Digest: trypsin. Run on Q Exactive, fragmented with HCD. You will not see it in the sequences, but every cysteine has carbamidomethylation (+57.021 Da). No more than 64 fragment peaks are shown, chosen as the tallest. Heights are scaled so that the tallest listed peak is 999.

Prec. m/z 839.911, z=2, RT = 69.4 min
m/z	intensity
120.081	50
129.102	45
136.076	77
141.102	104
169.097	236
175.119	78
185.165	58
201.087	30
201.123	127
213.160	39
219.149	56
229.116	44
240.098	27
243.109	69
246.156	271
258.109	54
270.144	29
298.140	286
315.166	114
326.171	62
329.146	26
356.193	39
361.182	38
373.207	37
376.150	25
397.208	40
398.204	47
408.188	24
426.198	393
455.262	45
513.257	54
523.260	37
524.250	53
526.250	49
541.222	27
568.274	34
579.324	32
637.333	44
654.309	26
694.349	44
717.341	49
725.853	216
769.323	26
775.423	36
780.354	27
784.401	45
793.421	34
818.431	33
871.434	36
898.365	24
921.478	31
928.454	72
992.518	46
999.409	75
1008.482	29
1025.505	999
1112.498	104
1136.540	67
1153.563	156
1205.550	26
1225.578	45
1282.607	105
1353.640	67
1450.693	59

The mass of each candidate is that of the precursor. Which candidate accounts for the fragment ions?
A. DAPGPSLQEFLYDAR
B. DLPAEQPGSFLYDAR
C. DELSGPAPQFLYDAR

(B)
Ion types: b and y; matched: 6 for A, 20 for B and 6 for C.

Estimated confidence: confident, 99%
Peak labels: y1 (175.119), y2 (246.156), y3 (361.182), y4 (524.250), y5 (637.333), y6 (784.401), y7 (871.434), y8 (928.454), y9 (1025.505), y9 2+ (513.257), y10 (1153.563), y11 (1282.607), y12 (1353.640), y13 (1450.693), y13 2+ (725.853), b2 (229.116), b3 (326.171), b4 (397.208), b5 (526.250), b6 (654.309), y9-NH3 (1008.482), y10-NH3 (1136.540), y13-NH3 2+ (717.341), a2 (201.123), int(PA-CO) (141.102), int(PA) (169.097), int(AE) (201.087), int(EQ-H2O) (240.098), int(EQ) (258.109), int(PAE) (298.140), int(AEQ) (329.146), int(PAEQ) (426.198), Imm-F (120.081), Imm-Y (136.076)
Likely interfering peptide: VINQILTEMDGMSTK/2 at m/z 840.43, with b2 (213.160), b4 (455.262), y7 (769.323), y8 (898.365), y9 (999.409), y10 (1112.498), y11 (1225.578)